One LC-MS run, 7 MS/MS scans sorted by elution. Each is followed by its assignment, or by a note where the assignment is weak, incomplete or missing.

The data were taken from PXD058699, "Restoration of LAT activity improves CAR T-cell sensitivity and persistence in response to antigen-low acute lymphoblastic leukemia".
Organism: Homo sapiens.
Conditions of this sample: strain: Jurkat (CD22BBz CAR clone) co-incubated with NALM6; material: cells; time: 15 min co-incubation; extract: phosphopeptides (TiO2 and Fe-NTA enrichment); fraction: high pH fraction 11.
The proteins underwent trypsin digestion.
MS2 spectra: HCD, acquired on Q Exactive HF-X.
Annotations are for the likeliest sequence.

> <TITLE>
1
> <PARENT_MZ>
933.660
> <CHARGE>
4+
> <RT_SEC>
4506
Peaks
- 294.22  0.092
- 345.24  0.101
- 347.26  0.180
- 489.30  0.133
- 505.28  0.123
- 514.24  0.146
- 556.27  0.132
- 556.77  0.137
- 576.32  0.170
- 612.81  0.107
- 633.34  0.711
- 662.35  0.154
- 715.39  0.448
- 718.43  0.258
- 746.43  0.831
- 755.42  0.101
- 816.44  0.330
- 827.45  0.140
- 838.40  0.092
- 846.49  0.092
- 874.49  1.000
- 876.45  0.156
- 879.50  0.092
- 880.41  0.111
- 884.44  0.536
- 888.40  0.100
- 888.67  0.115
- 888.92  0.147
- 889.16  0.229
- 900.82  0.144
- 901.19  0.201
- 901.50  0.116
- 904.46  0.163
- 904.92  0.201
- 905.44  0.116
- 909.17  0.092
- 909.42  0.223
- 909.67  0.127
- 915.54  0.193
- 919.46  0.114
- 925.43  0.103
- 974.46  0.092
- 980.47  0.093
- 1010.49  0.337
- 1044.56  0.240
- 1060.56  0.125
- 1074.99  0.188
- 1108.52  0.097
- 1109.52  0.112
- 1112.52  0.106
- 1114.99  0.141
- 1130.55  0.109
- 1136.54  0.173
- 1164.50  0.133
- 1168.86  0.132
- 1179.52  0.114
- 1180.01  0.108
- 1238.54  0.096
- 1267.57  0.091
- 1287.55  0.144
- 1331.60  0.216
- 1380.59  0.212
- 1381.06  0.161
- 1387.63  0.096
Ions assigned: [(345.24, "y3"), (489.30, "y5"), (715.39, "y7"), (816.44, "y8"), (1044.56, "y10"), (505.28, "b5"), (576.32, "b6"), (633.34, "b7"), (746.43, "b8"), (874.49, "b9"), (1060.56, "b10"), (1010.49, "y18-H3PO4²⁺"), (1074.99, "y19-H3PO4²⁺"), (1114.99, "y19-H2O²⁺"), (1179.52, "y20-H2O²⁺"), (1180.01, "y20-NH3²⁺"), (1287.55, "y22-H3PO4²⁺"), (1380.59, "y23-H3PO4²⁺"), (718.43, "a8"), (846.49, "a9"), (909.17, "parent-H3PO4⁴⁺"), (909.42, "parent-H3PO4⁴⁺+i"), (909.67, "parent-H3PO4⁴⁺+2i")]
Sequence: AR(+6.02)EAAAGIQWS(+79.97)EEET(+79.97)EDEEEEK(+4.03)EVTPESGPPK(+4.03)
Est. probability: 90%
Modifications: a heavy SILAC label on R2, phosphorylation on S11, phosphorylation on T15, a SILAC label on K22 and a SILAC label on K32; Matched intensity: 52%

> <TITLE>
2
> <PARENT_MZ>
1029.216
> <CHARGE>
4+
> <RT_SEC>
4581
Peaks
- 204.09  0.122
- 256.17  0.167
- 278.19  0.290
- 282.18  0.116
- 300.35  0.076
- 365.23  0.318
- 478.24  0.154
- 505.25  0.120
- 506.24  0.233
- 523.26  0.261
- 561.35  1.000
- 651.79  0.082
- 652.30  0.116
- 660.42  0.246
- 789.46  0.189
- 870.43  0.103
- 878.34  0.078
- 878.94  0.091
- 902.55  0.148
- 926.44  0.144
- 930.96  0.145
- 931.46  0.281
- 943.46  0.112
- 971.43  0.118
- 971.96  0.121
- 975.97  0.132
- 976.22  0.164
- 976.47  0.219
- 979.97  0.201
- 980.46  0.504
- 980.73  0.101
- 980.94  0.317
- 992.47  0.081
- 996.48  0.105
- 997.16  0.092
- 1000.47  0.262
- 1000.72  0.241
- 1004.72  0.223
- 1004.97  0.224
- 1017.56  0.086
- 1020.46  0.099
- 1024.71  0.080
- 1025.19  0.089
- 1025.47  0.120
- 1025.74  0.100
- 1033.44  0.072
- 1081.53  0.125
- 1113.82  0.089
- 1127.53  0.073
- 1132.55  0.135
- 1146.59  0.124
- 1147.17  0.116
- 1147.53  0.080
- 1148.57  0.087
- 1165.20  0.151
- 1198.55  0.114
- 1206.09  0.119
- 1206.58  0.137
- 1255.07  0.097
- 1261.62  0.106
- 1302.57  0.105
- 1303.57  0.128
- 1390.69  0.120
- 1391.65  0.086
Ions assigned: [(365.23, "y3"), (561.35, "y5"), (660.42, "y6"), (789.46, "y7"), (902.55, "y8"), (1017.56, "y9"), (1261.62, "y11"), (1390.69, "y12"), (523.26, "b5"), (943.46, "b9"), (878.94, "b17²⁺"), (505.25, "b5-H2O"), (506.24, "b5-NH3"), (926.44, "b9-NH3"), (870.43, "b17-NH3²⁺"), (1004.72, "parent-H3PO4⁴⁺"), (1024.71, "parent-H2O⁴⁺"), (1004.97, "parent-H3PO4⁴⁺+i")]
Sequence: QSLGHPPPEPGPDR(+6.02)VADAK(+4.03)GDS(+79.97)ES(+79.97)EEDEDLEVPVPSR(+6.02)
Est. probability: 90%
Modifications: a heavy SILAC label on R14, a SILAC label on K19, phosphorylation on S22, phosphorylation on S24 and a heavy SILAC label on R37; Matched intensity: 37%

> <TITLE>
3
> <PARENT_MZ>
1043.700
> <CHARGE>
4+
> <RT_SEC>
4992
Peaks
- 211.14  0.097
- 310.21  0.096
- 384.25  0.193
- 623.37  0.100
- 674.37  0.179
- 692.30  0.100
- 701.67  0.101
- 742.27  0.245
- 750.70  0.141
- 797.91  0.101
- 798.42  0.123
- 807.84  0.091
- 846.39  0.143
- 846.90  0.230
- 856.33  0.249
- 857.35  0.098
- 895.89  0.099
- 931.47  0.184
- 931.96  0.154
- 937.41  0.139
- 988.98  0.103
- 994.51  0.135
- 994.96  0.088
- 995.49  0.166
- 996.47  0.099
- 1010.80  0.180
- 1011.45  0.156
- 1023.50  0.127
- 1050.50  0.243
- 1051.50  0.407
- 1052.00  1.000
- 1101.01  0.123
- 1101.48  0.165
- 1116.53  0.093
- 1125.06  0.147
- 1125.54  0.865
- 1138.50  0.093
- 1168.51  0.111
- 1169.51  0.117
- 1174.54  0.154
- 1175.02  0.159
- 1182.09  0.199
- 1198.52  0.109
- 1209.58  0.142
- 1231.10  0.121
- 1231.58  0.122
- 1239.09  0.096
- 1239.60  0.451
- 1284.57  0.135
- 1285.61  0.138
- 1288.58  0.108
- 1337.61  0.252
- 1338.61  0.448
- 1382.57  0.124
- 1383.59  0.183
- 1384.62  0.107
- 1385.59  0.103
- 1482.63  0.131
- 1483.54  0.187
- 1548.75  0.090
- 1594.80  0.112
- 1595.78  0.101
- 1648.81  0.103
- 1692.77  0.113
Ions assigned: [(623.37, "y10²⁺"), (931.47, "y15²⁺"), (988.98, "y16²⁺"), (1101.01, "y18²⁺"), (1174.54, "y19²⁺"), (1288.58, "y21²⁺"), (1198.52, "y30³⁺"), (1483.54, "b13"), (742.27, "b13²⁺"), (856.33, "b15²⁺"), (1023.50, "y17-H3PO4²⁺"), (1052.00, "y18-H3PO4²⁺"), (1125.54, "y19-H3PO4²⁺"), (1182.09, "y20-H3PO4²⁺"), (1239.60, "y21-H3PO4²⁺"), (384.25, "b4-H3PO4"), (937.41, "b17-H3PO4²⁺")]
Sequence: K(+4.03)PAT(+79.97)PAEDDEDDDIDLFGS(+79.97)DNEEEDK(+4.03)EAAQLR(+6.02)EER(+6.02)
Est. probability: 90%
Modifications: a SILAC label on K1, phosphorylation on T4, phosphorylation on S19, a SILAC label on K26, a heavy SILAC label on R32 and a heavy SILAC label on R35; Matched intensity: 40%

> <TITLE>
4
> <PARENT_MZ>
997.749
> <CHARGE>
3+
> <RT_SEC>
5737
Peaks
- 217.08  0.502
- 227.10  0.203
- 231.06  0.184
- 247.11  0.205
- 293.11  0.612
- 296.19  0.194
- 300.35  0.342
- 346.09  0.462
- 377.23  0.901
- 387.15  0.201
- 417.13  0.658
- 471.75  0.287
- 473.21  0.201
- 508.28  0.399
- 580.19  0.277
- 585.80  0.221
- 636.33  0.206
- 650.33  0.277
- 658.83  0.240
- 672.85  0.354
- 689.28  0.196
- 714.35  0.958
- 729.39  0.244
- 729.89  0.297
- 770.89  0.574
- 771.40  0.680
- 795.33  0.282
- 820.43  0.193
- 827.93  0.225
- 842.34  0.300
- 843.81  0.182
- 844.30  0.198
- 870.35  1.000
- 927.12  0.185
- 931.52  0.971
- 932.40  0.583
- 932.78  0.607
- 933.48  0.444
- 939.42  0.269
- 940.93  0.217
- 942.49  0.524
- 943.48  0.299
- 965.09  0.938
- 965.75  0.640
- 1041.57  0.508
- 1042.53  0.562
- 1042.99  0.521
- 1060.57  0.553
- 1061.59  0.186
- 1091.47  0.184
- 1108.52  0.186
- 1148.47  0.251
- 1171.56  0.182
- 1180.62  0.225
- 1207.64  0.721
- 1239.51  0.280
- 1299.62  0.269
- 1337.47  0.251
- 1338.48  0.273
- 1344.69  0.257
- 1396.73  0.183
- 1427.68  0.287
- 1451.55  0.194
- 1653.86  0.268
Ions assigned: [(377.23, "y3"), (508.28, "y4"), (636.33, "y5"), (931.52, "y8"), (1060.57, "y9"), (1207.64, "y10"), (1344.69, "y11"), (672.85, "y11²⁺"), (729.39, "y12²⁺"), (231.06, "b2"), (346.09, "b3"), (417.13, "b4"), (580.19, "b5"), (1091.47, "y18-H3PO4²⁺"), (843.81, "b14-H3PO4²⁺"), (965.09, "parent-H3PO4³⁺"), (729.89, "y12²⁺+i")]
Sequence: DDDAYK(+4.03)T(+79.97)EDS(+79.97)DDIHFEPVVQMPEK(+4.03)
Est. probability: 98%
Modifications: a SILAC label on K6, phosphorylation on T7, phosphorylation on S10 and a SILAC label on K24; Matched intensity: 32%

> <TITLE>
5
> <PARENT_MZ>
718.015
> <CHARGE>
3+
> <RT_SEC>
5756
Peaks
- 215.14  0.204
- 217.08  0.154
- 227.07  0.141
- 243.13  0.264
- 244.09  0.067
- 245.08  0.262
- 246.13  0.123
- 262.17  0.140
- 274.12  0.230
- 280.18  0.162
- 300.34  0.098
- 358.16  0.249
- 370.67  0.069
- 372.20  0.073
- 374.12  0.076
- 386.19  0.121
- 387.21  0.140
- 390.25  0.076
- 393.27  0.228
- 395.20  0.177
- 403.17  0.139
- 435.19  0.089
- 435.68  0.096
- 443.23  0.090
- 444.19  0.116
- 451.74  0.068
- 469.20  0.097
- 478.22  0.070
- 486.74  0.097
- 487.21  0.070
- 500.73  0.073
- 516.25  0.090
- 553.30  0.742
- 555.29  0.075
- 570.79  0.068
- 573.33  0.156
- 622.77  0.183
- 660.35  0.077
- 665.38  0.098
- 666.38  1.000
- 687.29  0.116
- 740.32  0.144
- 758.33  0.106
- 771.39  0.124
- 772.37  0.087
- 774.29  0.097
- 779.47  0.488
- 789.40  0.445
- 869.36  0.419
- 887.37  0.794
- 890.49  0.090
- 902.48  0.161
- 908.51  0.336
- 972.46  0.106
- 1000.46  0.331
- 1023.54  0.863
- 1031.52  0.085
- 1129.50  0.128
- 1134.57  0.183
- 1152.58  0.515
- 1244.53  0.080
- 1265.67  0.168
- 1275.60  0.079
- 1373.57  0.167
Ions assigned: [(280.18, "y2"), (393.27, "y3"), (553.30, "y4"), (666.38, "y5"), (779.47, "y6"), (908.51, "y7"), (1023.54, "y8"), (1152.58, "y9"), (1265.67, "y10"), (758.33, "b6"), (887.37, "b7"), (444.19, "b7²⁺"), (1000.46, "b8"), (500.73, "b8²⁺"), (1129.50, "b9"), (1244.53, "b10"), (622.77, "b10²⁺"), (1373.57, "b11"), (687.29, "b11²⁺"), (262.17, "y2-H2O"), (890.49, "y7-H2O"), (1134.57, "y9-H2O"), (573.33, "b5-H3PO4"), (660.35, "b6-H3PO4"), (740.32, "b6-H2O"), (370.67, "b6-H2O²⁺"), (789.40, "b7-H3PO4"), (869.36, "b7-H2O"), (395.20, "b7-H3PO4²⁺"), (435.19, "b7-H2O²⁺"), (435.68, "b7-NH3²⁺"), (902.48, "b8-H3PO4"), (451.74, "b8-H3PO4²⁺"), (1031.52, "b9-H3PO4"), (1275.60, "b11-H3PO4"), (972.46, "a8"), (215.14, "EL-CO internal"), (217.08, "SE internal"), (227.07, "ED-H2O internal"), (243.13, "EL internal"), (245.08, "ED internal"), (246.13, "LC(+57.02)-CO internal"), (274.12, "LC(+57.02) internal"), (358.16, "LED internal"), (374.12, "EDE internal"), (387.21, "ILC(+57.02) internal"), (403.17, "C(+57.02)LE internal")]
Sequence: LNR(+6.02)S(+79.97)NSELEDEILC(+57.02)LEK(+4.03)
Est. probability: 98%
Modifications: a heavy SILAC label on R3, phosphorylation on S4, carbamidomethylation on C14 and a SILAC label on K17; Matched intensity: 88%

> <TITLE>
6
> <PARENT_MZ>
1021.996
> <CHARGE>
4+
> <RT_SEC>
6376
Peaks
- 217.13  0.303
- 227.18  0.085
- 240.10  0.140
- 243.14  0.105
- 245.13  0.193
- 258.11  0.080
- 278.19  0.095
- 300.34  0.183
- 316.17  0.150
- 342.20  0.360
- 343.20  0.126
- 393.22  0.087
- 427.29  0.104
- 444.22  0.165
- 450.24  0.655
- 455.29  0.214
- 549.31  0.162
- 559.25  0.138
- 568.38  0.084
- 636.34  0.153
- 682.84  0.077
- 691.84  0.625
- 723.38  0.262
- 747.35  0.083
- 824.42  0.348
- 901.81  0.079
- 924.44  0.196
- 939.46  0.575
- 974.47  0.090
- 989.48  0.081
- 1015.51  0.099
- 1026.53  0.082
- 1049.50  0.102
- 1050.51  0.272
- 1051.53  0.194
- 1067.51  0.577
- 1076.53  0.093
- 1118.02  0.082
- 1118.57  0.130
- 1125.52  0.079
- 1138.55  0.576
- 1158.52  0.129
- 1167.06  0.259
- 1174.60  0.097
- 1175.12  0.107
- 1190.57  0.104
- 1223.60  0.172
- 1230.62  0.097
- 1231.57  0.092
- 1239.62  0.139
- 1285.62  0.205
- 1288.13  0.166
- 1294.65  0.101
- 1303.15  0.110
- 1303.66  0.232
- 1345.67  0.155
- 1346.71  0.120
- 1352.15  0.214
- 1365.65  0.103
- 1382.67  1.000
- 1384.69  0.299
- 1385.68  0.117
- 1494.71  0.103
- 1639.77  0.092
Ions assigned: [(393.22, "y3"), (450.24, "y4"), (549.31, "y5"), (636.34, "y6"), (723.38, "y7"), (824.42, "y8"), (939.46, "y9"), (1067.51, "y10"), (1138.55, "y11"), (1285.62, "y12"), (1382.67, "y13"), (691.84, "y13²⁺"), (924.44, "y25³⁺"), (227.18, "b2"), (342.20, "b3"), (455.29, "b4"), (568.38, "b5"), (1015.51, "b9"), (1639.77, "b14"), (1167.06, "b20²⁺"), (1223.60, "b21²⁺"), (1288.13, "b22²⁺"), (1352.15, "b23²⁺"), (1049.50, "b27³⁺"), (1231.57, "b33³⁺"), (1365.65, "y13-NH3"), (682.84, "y13-H2O²⁺"), (747.35, "y14-NH3²⁺"), (1050.51, "b18-NH3²⁺"), (1174.60, "b21-H3PO4²⁺"), (1303.15, "b23-H3PO4²⁺"), (427.29, "a4"), (217.13, "PF-CO internal"), (240.10, "EQ-H2O internal"), (243.14, "EL internal"), (245.13, "PF internal"), (258.11, "EQ internal"), (316.17, "PFA internal"), (444.22, "QPFA internal"), (559.25, "PFAQD internal"), (1303.66, "b23-H3PO4²⁺+i")]
Sequence: ILDILGETC(+57.02)K(+4.03)S(+79.97)EPVK(+4.03)EESSELEQPFAQDTSSVGPDR(+6.02)
Est. probability: 40%
Could also be: ILDILGETC(+57.02)K(+4.03)SEPVK(+4.03)EES(+79.97)SELEQPFAQDTSSVGPDR(+6.02) (25%); ILDILGET(+79.97)C(+57.02)K(+4.03)SEPVK(+4.03)EESSELEQPFAQDTSSVGPDR(+6.02) (20%); ILDILGETC(+57.02)K(+4.03)SEPVK(+4.03)EESS(+79.97)ELEQPFAQDTSSVGPDR(+6.02) (10%)
The fragments leave the site open.

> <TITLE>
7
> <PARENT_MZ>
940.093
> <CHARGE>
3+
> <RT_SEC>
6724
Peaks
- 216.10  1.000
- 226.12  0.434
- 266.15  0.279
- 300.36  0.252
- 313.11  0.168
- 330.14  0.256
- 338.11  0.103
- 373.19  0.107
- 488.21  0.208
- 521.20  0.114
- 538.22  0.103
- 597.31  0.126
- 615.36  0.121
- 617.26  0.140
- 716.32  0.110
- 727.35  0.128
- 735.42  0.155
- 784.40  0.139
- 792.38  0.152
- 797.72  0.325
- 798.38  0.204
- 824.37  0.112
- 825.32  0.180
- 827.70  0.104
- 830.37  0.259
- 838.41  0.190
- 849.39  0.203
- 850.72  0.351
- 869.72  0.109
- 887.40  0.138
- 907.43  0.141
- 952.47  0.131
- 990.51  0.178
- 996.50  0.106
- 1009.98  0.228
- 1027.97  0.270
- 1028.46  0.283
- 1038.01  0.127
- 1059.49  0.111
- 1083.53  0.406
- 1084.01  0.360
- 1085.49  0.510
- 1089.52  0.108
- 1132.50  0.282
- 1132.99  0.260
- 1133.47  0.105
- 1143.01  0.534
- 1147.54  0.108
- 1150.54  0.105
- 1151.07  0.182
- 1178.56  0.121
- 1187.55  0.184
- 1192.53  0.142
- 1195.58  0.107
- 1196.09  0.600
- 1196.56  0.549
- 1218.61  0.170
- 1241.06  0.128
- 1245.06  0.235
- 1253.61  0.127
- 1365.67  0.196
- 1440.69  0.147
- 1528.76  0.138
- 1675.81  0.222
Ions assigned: [(825.32, "y6"), (1187.55, "y9"), (887.40, "y13²⁺"), (1132.50, "y17²⁺"), (1245.06, "y19²⁺"), (830.37, "y19³⁺"), (216.10, "b2"), (330.14, "b3"), (1192.53, "b10"), (727.35, "y6-H3PO4"), (990.51, "y8-H3PO4"), (1218.61, "y10-H3PO4"), (1528.76, "y12-H3PO4"), (1675.81, "y13-H3PO4"), (838.41, "y13-H3PO4²⁺"), (952.47, "y15-H3PO4²⁺"), (1009.98, "y16-H3PO4²⁺"), (1196.09, "y19-H3PO4²⁺"), (313.11, "b3-NH3"), (538.22, "b5-NH3"), (907.43, "parent-H3PO4³⁺"), (373.19, "PQF internal"), (488.21, "PQFD internal"), (617.26, "PQFDE internal"), (716.32, "PQFDEV internal")]
Sequence: TNNPQFDEVFYFEVTR(+6.02)PC(+57.02)SYS(+79.97)K(+4.03)
Est. probability: 65%
Could also be: TNNPQFDEVFYFEVTR(+6.02)PC(+57.02)S(+79.97)YSK(+4.03) (35%)
The fragments leave the site open.